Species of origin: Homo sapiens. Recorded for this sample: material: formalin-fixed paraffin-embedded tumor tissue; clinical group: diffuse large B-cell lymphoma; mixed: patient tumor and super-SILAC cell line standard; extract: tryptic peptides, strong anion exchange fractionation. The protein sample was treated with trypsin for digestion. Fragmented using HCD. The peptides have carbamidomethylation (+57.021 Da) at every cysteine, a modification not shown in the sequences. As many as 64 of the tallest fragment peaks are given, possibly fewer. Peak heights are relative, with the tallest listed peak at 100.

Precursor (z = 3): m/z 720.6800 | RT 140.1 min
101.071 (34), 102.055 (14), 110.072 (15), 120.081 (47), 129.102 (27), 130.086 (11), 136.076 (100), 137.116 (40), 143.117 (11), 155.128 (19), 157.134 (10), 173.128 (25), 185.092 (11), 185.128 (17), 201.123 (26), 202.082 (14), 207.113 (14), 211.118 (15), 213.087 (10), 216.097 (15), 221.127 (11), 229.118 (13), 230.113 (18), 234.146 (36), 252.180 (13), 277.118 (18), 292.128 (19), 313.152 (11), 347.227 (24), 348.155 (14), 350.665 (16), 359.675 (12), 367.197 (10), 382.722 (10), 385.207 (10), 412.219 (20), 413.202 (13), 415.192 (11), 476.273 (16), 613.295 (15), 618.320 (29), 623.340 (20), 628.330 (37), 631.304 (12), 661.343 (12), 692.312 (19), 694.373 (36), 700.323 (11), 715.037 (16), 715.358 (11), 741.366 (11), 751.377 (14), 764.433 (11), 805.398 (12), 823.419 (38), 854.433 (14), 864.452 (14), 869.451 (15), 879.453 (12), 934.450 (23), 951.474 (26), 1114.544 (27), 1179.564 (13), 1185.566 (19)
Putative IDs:
1) QTTVSNSQQAYQEAFEISK picked at isotope +1 | strong
Modifications: none | Formula: C92H143N25O35 | Matched intensity: 62% | Backbone bonds with an ion: 11 of 18 | Protein: 14-3-3 protein beta/alpha (YWHAB, P31946) | Protein positions: 141-159 | Observed mass: 2159.018 Da (M+1 peak)
Peaks accounted for: a1 101.071 | imm. E 102.055 | imm. F 120.081 | y1-H2O 129.102 | y1-NH3 130.086 | imm. Y 136.076 | TV-CO internal 173.128 | TV internal 201.123 | SN internal 202.082 | b2-NH3 213.087 | SQ internal 216.097 | b2 230.113 | y2 234.146 | FE internal 277.118 | YQ internal 292.128 | b3-H2O 313.152 | y3 347.227 | EAF internal 348.155 | y7^2 412.219 | b4-NH3 413.202 | SQQA internal 415.192 | y4 476.273 | b6-H2O 613.295 | y5 623.340 | b6 631.304 | y6 694.373 | b7-H2O 700.323 | y7-H2O 805.398 | y7 823.419 | y8-NH3 934.450 | y8 951.474 | y9 1114.544 | y10 1185.566